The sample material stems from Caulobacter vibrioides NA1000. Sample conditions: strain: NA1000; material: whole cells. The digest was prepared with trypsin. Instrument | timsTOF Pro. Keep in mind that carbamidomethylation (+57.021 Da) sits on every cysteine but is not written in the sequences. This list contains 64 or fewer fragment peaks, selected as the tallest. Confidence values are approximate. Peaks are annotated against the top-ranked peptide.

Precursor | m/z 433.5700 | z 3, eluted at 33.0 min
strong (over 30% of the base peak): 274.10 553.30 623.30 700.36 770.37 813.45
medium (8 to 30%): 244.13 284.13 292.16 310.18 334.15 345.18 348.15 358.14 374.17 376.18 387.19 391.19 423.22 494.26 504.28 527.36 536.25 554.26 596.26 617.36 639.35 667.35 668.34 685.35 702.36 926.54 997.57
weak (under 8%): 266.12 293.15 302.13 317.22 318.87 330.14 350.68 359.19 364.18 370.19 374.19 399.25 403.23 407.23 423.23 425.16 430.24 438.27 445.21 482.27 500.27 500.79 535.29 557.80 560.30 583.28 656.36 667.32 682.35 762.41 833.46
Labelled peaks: y(2) (310.18), y(3) (438.27), y(4) (553.30), y(5) (700.36), y(5)²⁺ (350.68), y(6) (813.45), y(6)²⁺ (407.23), y(7) (926.54), y(8) (997.57), b(3) (302.13), y(2)-NH3 (293.15), y(4)-H2O (535.29), y(5)-H2O (682.35), b(3)-H2O (284.13), int(SDA) (274.10), int(LFD) (376.18), int(SDAL) (387.19), int(LFDK) (504.28), int(FDKY) (554.26)
Candidates: {"VSDALLFDKYK": 0.99}
PTMs: none
Calculated mass: 1297.6918 Da
Share of listed intensity explained: 45%
Bond coverage: 7 of 10
Protein match: LPS-assembly protein LptD (lptD, A0A0H3CA88)
Location: 347-357